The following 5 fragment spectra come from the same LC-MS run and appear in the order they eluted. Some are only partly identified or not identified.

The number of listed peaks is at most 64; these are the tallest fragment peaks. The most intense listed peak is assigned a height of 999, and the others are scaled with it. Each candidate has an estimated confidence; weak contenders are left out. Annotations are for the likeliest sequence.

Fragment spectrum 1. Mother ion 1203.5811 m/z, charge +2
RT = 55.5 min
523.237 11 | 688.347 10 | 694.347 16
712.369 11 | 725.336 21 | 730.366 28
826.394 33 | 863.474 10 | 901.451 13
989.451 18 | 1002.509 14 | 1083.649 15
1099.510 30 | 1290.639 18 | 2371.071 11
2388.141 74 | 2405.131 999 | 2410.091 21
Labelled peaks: y5 523.237 | y7 +TT 725.336 | y8 +T 826.394 | y9 +Y 989.451 | b9 730.366 | b12 +GGG 901.451 | y10-H2O 1099.510 | b9-H2O 712.369
Top hit: ATGGGLSSVGGGSSTIKYTTTSSSSR
Estimated confidence: tentative, 60%

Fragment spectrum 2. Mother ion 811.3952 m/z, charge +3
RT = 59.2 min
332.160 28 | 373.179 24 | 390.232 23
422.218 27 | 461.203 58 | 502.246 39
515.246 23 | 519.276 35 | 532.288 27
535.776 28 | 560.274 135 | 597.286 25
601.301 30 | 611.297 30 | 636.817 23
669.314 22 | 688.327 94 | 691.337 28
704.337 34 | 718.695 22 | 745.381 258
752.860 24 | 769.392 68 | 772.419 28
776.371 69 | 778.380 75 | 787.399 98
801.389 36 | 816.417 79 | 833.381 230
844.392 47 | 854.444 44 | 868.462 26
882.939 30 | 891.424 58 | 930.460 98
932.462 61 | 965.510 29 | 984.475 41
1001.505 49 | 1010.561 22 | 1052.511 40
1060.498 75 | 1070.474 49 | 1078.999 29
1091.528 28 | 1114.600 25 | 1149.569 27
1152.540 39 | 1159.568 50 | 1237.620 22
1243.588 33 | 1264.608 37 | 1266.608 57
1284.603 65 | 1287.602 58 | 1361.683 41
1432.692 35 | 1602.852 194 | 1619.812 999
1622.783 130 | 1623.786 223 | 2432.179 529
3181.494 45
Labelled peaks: y6 745.381 | y7 +A 816.417 | y8 +N 930.460 | y9 +A 1001.505 | y19^2 1078.999 | y20^2 +F 1152.540 | b7 854.444 | b11 1284.603 | b15^2 844.392 | y9-NH3 984.475 | y13-NH3 1432.692 | y19-NH3^2 1070.474 | b9-H2O 1052.511 | b11-H2O 1266.608
Top hit: KFYQTSVESVDFANAPEESRK
Estimated confidence: fairly confident, 90%
Probable co-eluting peptide: SPFEVQVGPEAGM(+15.99)QK/2 at m/z 810.39, with b3 332.160 | b4 461.203 | b6 688.327 | b7 787.399 | y8 833.381 | y10 1060.498 | y11 1159.568

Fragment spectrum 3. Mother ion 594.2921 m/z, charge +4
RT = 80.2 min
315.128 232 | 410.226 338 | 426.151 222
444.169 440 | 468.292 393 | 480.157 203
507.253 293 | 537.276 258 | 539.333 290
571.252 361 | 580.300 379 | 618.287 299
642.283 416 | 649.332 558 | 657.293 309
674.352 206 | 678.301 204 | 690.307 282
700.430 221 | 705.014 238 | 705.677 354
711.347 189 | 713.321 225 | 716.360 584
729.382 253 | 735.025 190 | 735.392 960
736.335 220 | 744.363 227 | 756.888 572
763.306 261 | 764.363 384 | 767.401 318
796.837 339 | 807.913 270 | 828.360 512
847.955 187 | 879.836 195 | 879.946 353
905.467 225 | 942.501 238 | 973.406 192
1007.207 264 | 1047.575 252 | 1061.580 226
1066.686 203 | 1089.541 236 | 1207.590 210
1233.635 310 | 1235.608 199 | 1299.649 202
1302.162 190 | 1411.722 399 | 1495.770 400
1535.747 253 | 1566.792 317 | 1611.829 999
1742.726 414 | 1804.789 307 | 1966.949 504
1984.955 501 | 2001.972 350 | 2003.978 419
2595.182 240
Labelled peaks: y4 571.252 | y5 +A 642.283 | y6 +A 713.321 | y7 +D 828.360 | y12 1411.722 | y13^2 +T 756.888 | y14 +V 1611.829 | y15^2 +F 879.946 | y17 +NE 2001.972 | b7 763.306 | b18 1966.949 | y4-CH4SO 507.253 | y13-NH3 1495.770 | y15-CH4SO^2 847.955 | y17-NH3 1984.955 | internal AEN 315.128 | internal AENE 444.169
Top hit: TAAENEFVTLKKDVDAAYM(+15.99)NK
Estimated confidence: confident, 99%

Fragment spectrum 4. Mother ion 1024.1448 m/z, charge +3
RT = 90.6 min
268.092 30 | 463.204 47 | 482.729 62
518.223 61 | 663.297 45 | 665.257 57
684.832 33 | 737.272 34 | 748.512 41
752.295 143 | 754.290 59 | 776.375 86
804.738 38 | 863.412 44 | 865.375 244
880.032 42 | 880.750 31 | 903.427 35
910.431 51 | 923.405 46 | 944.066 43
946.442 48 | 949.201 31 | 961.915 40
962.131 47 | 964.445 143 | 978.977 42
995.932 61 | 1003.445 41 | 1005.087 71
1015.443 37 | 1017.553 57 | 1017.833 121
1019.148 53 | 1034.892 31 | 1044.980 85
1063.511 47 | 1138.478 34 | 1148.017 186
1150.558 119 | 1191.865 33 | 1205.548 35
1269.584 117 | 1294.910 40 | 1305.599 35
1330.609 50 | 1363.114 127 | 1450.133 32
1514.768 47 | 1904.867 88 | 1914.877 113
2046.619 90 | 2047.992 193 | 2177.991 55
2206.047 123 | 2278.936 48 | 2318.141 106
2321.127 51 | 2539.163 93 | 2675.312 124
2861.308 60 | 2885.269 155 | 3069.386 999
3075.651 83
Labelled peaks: y4 518.223 | y5 +M(+15.99) 665.257 | y6 +S 752.295 | y7 +L 865.375 | y8 +V 964.445 | y8^2 482.729 | y9 +V 1063.511 | y10 +S 1150.558 | y20^2 1148.017 | b6 663.297 | b7 +L 776.375 | b8 +S 863.412 | b20 2206.047 | y8-H2O 946.442 | y17-H2O 1914.877 | b18-NH3^2 995.932 | b19-H2O^2 1044.980
Top hit: ALYDAELSQM(+15.99)QTHISDTSVVLSM(+15.99)DNNR
Estimated confidence: fairly confident, 90%

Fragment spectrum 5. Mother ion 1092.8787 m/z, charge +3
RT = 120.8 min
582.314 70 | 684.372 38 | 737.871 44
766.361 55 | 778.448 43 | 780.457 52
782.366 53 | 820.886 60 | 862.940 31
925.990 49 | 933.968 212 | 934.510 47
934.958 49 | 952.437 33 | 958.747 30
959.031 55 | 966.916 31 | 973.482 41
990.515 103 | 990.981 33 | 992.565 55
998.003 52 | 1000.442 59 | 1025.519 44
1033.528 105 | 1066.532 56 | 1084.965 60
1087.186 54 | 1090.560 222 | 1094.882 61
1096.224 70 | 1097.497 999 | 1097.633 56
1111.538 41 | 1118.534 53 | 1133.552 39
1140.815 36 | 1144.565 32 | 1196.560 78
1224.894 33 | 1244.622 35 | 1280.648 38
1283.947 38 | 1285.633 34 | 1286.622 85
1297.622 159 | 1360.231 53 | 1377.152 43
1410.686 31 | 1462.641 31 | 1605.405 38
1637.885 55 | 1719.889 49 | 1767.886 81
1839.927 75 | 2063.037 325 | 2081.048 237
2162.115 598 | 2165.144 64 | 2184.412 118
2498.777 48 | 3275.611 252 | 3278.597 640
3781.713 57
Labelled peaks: y6 766.361 | y8 +AY 1000.442 | y9 +P 1097.497 | y10 +V 1196.560 | y11 +T 1297.622 | y12 +I 1410.686 | y22^2 1244.622 | b8 952.437 | b11 +LGY 1285.633 | b16 1767.886 | b17^2 +V 933.968 | b18^2 +I 990.515 | b19 +T 2081.048 | b20^2 +V 1090.560 | b19-H2O 2063.037 | b20-H2O 2162.115 | precursor-NH3^3 1087.186
Top hit: M(+15.99)KEIAEAYLGYPVTNAVITVPAYFNDSQR
Estimated confidence: fairly confident, 90%

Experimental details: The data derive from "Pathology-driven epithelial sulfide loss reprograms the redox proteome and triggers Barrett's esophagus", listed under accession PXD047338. Sample species: Homo sapiens. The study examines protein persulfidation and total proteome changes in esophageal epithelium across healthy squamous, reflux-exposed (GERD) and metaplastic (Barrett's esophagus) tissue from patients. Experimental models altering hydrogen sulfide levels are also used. Sample details: material: esophageal biopsy. Digestion: trypsin. Spectra were acquired on timsTOF Pro 2.